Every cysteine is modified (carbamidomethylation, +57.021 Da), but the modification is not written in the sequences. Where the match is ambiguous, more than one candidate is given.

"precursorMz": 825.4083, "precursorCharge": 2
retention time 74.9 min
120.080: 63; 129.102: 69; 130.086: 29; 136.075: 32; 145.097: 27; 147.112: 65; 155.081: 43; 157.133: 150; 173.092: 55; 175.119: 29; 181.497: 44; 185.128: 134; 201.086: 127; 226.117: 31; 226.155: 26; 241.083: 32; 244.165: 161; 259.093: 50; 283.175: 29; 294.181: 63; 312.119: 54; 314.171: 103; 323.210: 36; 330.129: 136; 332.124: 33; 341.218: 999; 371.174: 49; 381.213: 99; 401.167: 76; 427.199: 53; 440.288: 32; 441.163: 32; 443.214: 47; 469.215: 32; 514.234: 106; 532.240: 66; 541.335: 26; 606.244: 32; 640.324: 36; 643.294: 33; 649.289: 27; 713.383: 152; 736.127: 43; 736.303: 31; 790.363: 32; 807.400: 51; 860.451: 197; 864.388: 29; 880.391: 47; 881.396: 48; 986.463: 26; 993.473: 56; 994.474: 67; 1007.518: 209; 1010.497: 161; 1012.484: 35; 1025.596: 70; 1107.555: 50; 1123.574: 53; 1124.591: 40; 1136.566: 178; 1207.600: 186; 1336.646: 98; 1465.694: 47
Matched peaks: 120.080 imm. F, 129.102 y1-H2O, 130.086 y1-NH3, 147.112 y1, 157.133 a2, 173.092 internal-AE-CO, 185.128 b2, 201.086 internal-AE, 226.155 y2-H2O, 241.083 internal-EE-H2O, 244.165 y2, 259.093 internal-EE, 294.181 internal-VPP, 312.119 internal-AEE-H2O, 314.171 b3, 323.210 y3-H2O, 330.129 internal-AEE, 341.218 y3, 401.167 internal-AEEA, 440.288 y4, 443.214 b4, 541.335 y5, 643.294 b6, 713.383 y7, 790.363 b7, 860.451 y8, 1007.518 y9, 1136.566 y10, 1207.600 y11, 1336.646 y12, 1465.694 y13
Peptide call: IAEEAEFFGDTVPPK (99%)
Bond coverage: 12 of 14
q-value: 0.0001
Protein match: Phosphotransferase (KIW84_070475, A0A9D4VGX1)
Residues: 334-348
Taxon: Pisum sativum
Precursor neutral mass: 1648.802 Da
Order not fixed by the main ion series: I1-A2, G9-D10

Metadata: Species of origin: Lathyrus oleraceus. The sample was digested using trypsin. MS used: Orbitrap Eclipse.